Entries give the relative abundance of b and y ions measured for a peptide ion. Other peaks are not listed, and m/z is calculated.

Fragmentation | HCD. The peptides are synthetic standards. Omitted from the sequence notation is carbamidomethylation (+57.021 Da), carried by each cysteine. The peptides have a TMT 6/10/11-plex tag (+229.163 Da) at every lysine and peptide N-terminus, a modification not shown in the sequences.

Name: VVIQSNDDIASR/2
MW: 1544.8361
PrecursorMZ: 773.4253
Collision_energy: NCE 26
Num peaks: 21
175.1190 20 y1
262.1510 4 y2
329.2386 78 b1
333.1881 10 y3
428.3070 63 b2
446.2722 100 y4
541.3911 43 b3
561.2991 61 y5
669.4497 24 b4
676.3260 4 y6
790.3690 7 y7
870.5247 2 b6
877.4010 21 y8
985.5516 43 b7
1005.4596 29 y9
1100.5785 73 b8
1118.5437 36 y10
1213.6626 9 b9
1217.6121 54 y11
1284.6997 7 b10
1371.7317 9 b11

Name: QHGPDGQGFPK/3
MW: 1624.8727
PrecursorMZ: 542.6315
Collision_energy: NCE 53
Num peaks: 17
120.0811 42 imm(F)
237.1679 8 y2^2
248.1475 44 b2^2
276.6582 32 b3^2
325.1846 5 b4^2
358.2288 100 b1
376.2757 61 y1
382.6981 22 b5^2
411.2088 8 b6^2
473.3285 77 y2
475.2381 1 b7^2
495.2877 35 b2
552.3091 40 b3
620.3969 1 y3
677.4184 2 y4
764.3889 4 b5
821.4103 3 b6

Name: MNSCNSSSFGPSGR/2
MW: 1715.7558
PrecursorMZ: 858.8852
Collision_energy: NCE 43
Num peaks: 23
175.1190 100 y1
232.1404 31 y2
319.1725 10 y3
361.2107 100 b1
416.2252 44 y4
473.2467 65 y5
475.2536 76 b2
562.2856 50 b3
620.3151 32 y6
707.3471 26 y7
722.3163 39 b4
794.3792 22 y8
836.3593 42 b5
881.4112 18 y9
923.3912 25 b6
995.4541 15 y10
1010.4233 19 b7
1097.4553 17 b8
1155.4847 8 y11
1242.5167 9 y12
1244.5237 4 b9
1301.5452 5 b10
1356.5597 12 y13

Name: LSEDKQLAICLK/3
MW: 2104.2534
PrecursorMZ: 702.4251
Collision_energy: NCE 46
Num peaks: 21
343.2543 33 b1
376.2757 59 y1
430.2863 17 b2
489.3598 34 y2
516.3105 17 b5^2
559.3289 20 b3
580.3398 50 b6^2
636.8818 29 b7^2
649.3904 62 y3
672.4004 42 b8^2
674.3558 100 b4
716.4597 11 y8^2
728.9424 7 b9^2
762.4745 41 y4
833.5116 30 y5
946.5957 24 y6
1031.6138 8 b5
1074.6543 8 y7
1159.6724 16 b6
1272.7563 9 b7
1343.7935 9 b8

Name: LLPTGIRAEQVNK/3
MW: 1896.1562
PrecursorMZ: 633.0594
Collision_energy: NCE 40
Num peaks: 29
343.2543 100 b1
376.2757 28 y1
456.3383 77 b2
490.3187 44 y2
490.8264 10 b7^2
526.3449 2 b8^2
537.3169 4 y7^2
553.3911 2 b3
589.3871 26 y3
590.8662 13 b9^2
593.8589 2 y8^2
622.3696 6 y9^2
654.4388 12 b4
654.8955 7 b10^2
672.8935 5 y10^2
704.4297 4 b11^2
711.4603 36 b5
717.4457 22 y4
721.4199 73 y11^2
761.4512 7 b12^2
777.9619 38 y12^2
824.5443 12 b6
846.4882 12 y5
917.5254 20 y6
1073.6265 1 y7
1308.7837 1 b10
1407.8522 1 b11
1441.8324 5 y11
1521.8950 1 b12

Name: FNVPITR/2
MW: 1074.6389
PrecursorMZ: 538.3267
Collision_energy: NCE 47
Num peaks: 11
175.1190 59 y1
276.1666 11 y2
377.2386 25 b1
389.2507 2 y3
486.3035 23 y4
491.2816 100 b2
585.3719 5 y5
590.3500 56 b3
687.4027 3 b4
699.4148 6 y6
800.4868 3 b5